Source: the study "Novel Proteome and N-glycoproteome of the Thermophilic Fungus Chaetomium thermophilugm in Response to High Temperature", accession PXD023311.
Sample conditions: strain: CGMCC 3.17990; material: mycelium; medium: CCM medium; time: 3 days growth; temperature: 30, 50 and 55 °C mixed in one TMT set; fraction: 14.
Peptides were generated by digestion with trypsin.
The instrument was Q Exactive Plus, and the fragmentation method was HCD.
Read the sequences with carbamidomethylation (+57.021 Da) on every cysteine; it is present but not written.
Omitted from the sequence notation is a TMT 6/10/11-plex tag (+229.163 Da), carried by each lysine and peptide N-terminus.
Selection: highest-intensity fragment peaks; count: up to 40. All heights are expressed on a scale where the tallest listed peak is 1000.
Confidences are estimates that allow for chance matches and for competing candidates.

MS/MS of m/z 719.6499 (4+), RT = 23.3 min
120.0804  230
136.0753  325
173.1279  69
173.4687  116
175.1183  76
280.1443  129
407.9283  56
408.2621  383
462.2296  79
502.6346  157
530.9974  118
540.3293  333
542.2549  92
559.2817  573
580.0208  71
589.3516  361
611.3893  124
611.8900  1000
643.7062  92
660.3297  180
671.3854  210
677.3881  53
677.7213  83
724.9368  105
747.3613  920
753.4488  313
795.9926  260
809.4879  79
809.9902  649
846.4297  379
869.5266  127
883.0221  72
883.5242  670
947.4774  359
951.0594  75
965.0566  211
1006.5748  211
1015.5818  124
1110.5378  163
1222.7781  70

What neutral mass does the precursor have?
2874.570 Da, which is the difference m/z − 1.00728 multiplied by 4.

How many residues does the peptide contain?
19 amino acid residues.

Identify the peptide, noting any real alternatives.
KKYDPEGLFYTVSTPGTER
Match confidence: 0.99

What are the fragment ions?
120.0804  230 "imm(F)"
136.0753  325 "imm(Y)"
173.1279  69 "n/a"
173.4687  116 "n/a"
175.1183  76 "y1"
280.1443  129 "y5²⁺"
407.9283  56 "n/a"
408.2621  383 "b4³⁺"
462.2296  79 "y4"
502.6346  157 "b7³⁺"
530.9974  118 "n/a"
540.3293  333 "b8³⁺"
542.2549  92 "y5-NH3"
559.2817  573 "y5"
580.0208  71 "n/a"
589.3516  361 "b9³⁺"
611.3893  124 "n/a"
611.8900  1000 "b4²⁺"
643.7062  92 "b10³⁺"
660.3297  180 "y6"
671.3854  210 "n/a"
677.3881  53 "b11³⁺"
677.7213  83 "b11³⁺ iso1"
724.9368  105 "b6²⁺"
747.3613  920 "y7"
753.4488  313 "b7²⁺"
795.9926  260 "n/a"
809.4879  79 "n/a"
809.9902  649 "b8²⁺"
846.4297  379 "y8"
869.5266  127 "n/a"
883.0221  72 "n/a"
883.5242  670 "b9²⁺"
947.4774  359 "y9"
951.0594  75 "n/a"
965.0566  211 "b10²⁺"
1006.5748  211 "b11-H2O²⁺"
1015.5818  124 "b11²⁺"
1110.5378  163 "y10"
1222.7781  70 "b4"

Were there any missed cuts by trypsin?
Cleavage did not occur after K1 and K2; the total is 2.

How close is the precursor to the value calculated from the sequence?
Since the calculated m/z is 719.6507, the error works out to -1.1 ppm.